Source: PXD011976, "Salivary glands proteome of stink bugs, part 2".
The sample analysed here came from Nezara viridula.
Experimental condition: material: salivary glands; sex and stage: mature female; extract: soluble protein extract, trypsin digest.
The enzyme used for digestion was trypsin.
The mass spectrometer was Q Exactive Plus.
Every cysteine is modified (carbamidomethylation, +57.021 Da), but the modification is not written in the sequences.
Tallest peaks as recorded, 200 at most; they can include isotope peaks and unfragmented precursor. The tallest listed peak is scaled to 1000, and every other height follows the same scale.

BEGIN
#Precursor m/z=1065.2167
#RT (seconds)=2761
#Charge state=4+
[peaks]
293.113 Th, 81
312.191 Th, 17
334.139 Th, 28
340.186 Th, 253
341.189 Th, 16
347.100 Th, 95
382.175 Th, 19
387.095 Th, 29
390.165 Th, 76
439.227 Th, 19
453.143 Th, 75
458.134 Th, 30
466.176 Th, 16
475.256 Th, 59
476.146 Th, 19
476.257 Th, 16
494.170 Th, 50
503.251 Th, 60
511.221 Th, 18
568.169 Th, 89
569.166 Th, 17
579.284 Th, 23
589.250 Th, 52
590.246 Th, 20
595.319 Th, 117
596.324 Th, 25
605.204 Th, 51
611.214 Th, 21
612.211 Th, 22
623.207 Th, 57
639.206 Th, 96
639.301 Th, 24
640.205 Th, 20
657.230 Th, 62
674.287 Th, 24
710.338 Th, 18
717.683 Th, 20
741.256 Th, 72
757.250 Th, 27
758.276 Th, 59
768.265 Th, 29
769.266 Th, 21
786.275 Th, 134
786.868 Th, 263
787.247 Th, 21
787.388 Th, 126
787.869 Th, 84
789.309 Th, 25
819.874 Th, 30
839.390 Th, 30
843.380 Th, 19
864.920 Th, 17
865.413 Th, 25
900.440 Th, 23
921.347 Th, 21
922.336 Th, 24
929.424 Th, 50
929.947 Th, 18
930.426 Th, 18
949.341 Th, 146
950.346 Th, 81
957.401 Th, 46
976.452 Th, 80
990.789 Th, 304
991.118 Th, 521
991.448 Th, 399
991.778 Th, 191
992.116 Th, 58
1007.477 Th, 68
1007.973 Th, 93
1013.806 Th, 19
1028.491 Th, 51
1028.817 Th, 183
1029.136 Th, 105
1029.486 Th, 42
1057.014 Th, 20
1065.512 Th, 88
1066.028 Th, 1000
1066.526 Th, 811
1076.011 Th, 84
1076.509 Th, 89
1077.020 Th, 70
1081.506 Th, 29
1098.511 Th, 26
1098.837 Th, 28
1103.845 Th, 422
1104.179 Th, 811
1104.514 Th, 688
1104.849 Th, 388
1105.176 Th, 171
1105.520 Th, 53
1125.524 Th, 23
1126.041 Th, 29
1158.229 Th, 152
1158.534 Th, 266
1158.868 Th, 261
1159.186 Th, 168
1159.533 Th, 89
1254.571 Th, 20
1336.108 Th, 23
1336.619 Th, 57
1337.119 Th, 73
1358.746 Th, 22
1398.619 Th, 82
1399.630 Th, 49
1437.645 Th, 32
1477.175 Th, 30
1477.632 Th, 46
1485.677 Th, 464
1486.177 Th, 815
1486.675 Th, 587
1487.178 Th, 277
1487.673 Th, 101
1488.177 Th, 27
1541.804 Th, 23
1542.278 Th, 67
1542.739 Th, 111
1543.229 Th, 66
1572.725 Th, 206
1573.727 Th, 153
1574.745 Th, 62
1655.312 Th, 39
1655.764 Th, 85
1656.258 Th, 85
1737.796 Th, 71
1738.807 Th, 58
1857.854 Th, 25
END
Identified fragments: 439.227 -> y3+ | 595.319 -> y5+ | 710.338 -> y6+ | 839.390 -> y7+ | 976.452 -> y8+ | 1572.725 -> y13+ | 786.868 -> y13++ | 864.920 -> y15++ | 1857.854 -> y16+ | 929.424 -> y16++ | 1007.477 -> y18++ | 1076.011 -> y19++ | 717.683 -> y19+++ | 1125.524 -> y20++ | 1254.571 -> y22++ | 1336.108 -> y23++ | 1485.677 -> y26++ | 990.789 -> y26+++ | 1028.491 -> y27+++ | 1103.845 -> y29+++ | 293.113 -> b2+ | 453.143 -> b3+ | 568.169 -> b4+ | 639.206 -> b5+ | 786.275 -> b6+ | 949.341 -> b7+ | 1477.175 -> y26-NH3++ | 768.265 -> b6-H2O+ | 611.214 -> a5+ | 758.276 -> a6+ | 921.347 -> a7+ | 334.139 -> DAF internal | 340.186 -> PEI internal | 347.100 -> CDA internal | 382.175 -> AFY internal | 390.165 -> YPE internal | 476.146 -> ECDA internal | 494.170 -> CDAF internal | 503.251 -> YPEI internal | 639.301 -> PEIPSD internal | 341.189 -> PEI internal M+1 | 596.324 -> y5+ M+1 | 640.205 -> b5+ M+1 | 769.266 -> b6-H2O+ M+1 | 950.346 -> b7+ M+1 | 991.118 -> y26+++ M+1 | 991.448 -> y26+++ M+2 | 991.778 -> y26+++ M+3 | 1007.973 -> y18++ M+1 | 1028.817 -> y27+++ M+1 | 1076.509 -> y19++ M+1 | 1077.020 -> y19++ M+2 | 1104.179 -> y29+++ M+1 | 1104.514 -> y29+++ M+2 | 1104.849 -> y29+++ M+3 | 1336.619 -> y23++ M+1 | 1337.119 -> y23++ M+2 | 1486.177 -> y26++ M+1 | 1486.675 -> y26++ M+2 | 1487.178 -> y26++ M+3 | 1573.727 -> y13+ M+1
Proposed peptides:
  YECDAFYPEIPSDYEEVHGVEGVPEELQHEN[Deamidated]GVTYR (confidence 98%)
Modified residues: deamidation on N31
Elemental formula: C188H265N45O67S
Calculated monoisotopic mass: 4256.8433 Da
Mass error: -1.3 ppm
Explained intensity: 63%
Bond coverage: 21 of 35
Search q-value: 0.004
From protein: dihydrofolate reductase (NEZAVI_LOCUS10280, A0A9P0HFR8)
Order not shown by the fragments: Y1-E2, P8-E9, P11-D13, G19-V20, G22-V23, P24-Q28, G32-V33, T34-R36